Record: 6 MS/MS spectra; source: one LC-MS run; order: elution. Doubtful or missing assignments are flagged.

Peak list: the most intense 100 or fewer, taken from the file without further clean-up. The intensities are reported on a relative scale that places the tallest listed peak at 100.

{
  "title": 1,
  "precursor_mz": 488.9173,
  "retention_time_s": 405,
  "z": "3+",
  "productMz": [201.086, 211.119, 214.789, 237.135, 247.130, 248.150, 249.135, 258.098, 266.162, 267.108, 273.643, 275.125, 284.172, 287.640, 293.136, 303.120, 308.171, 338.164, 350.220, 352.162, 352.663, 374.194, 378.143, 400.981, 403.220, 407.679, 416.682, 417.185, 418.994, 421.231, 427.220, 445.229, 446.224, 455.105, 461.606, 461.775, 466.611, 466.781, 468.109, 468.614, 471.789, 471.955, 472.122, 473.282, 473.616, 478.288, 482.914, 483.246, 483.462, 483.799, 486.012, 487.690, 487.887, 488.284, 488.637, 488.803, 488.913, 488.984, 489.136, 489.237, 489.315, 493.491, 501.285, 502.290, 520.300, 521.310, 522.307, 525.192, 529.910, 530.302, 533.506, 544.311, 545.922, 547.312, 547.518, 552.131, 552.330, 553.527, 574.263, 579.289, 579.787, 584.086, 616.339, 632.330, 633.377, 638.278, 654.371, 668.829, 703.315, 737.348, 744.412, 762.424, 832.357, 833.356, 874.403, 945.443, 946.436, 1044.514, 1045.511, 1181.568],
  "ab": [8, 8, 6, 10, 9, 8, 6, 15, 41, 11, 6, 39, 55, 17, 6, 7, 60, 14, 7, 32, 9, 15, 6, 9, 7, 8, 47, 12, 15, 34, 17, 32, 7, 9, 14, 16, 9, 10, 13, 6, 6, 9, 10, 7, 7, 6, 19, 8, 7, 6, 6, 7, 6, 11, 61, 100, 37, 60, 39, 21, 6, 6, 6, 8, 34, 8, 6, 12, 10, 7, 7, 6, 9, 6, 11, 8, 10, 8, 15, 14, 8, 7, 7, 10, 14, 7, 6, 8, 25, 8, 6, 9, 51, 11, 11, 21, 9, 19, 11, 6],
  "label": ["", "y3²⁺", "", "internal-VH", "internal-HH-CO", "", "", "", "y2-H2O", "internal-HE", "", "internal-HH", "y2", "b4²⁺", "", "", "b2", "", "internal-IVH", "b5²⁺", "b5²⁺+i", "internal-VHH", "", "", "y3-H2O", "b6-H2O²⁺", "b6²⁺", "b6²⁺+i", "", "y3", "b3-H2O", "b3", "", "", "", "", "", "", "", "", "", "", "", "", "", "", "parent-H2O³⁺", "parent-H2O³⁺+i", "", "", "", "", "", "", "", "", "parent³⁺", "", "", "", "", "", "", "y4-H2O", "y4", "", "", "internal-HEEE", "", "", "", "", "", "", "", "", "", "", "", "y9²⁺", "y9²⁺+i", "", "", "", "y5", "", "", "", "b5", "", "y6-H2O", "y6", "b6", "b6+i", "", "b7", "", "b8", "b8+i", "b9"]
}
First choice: K[Acetyl]HHEEEIVHHK
Confidence: confident, 98%

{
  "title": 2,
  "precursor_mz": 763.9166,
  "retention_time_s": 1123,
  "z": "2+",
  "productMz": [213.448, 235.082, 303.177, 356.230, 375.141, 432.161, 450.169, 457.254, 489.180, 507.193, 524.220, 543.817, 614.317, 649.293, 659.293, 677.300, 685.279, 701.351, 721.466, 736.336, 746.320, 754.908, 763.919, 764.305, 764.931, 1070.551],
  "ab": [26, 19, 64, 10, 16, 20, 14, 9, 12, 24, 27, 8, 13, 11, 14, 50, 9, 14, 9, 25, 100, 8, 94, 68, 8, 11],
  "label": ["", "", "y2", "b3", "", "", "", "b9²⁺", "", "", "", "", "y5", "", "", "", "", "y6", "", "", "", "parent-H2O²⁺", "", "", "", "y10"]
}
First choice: K[Acetyl]GKTAQGLSPVDQR
Confidence: leaning, 70%
Could also be: KGK[Acetyl]TAQGLSPVDQR - doubtful, 20%

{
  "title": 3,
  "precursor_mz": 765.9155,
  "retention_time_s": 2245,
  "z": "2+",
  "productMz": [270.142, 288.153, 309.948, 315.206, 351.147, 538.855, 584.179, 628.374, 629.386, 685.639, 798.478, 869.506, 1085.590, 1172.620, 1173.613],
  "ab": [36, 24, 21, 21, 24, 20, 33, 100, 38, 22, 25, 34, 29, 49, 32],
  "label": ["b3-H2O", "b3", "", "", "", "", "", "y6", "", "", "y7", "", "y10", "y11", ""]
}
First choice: STVASSEAK[Acetyl]PAATIR
Confidence: fairly confident, 90%

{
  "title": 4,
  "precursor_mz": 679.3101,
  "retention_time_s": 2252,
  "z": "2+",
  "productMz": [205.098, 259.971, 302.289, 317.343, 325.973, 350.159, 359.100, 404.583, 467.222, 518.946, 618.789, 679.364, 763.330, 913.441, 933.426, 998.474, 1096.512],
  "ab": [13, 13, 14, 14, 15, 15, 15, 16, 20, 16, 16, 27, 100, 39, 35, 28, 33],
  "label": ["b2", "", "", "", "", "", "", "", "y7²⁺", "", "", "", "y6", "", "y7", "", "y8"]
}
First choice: GFGYK[Acetyl]GSC[Carbamidomethyl]FHR
Confidence: fairly confident, 90%

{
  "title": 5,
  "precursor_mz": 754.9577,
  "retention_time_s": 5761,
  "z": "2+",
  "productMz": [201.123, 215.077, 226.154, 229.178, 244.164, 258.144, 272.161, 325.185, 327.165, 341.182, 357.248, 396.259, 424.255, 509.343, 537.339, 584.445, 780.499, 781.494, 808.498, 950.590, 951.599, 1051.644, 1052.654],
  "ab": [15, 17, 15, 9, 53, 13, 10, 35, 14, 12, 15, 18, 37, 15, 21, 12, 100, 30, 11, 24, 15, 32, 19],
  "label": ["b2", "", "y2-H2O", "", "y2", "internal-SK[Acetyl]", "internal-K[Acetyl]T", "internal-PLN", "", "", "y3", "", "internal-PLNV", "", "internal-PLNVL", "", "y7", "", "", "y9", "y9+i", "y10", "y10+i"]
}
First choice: ISSK[Acetyl]TGIPLNVLPK
Confidence: fairly confident, 90%

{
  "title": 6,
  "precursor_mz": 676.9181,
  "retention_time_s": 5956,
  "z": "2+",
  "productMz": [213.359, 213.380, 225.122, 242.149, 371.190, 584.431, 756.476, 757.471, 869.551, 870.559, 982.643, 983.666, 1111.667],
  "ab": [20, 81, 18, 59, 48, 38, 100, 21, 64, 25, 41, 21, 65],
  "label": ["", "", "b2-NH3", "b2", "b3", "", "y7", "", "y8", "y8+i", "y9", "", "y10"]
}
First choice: AK[Acetyl]ELLGQGLLLR
Confidence: fairly confident, 85%
Could also be: [Acetyl]-AKELLGQGLLLR - doubtful, 5%

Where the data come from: Species: Homo sapiens. The study asks whether the sirtuins SIRT1 and SIRT3 remove lysine lactylation (Kla) and which proteins they target. Proteins from wild-type, SIRT1 knockout and SIRT3 knockout HepG2 cells were digested, and lactylated or acetylated peptides were enriched with pan-specific antibodies and quantified. The sample: strain: HepG2; material: cells; health: hepatoblastoma; genotype: wild type; extract: lysine acetylation peptide enrichment (pan anti-Kac). The proteins had been digested by trypsin. Instrument used: Q Exactive HF. Fragmentation used: HCD.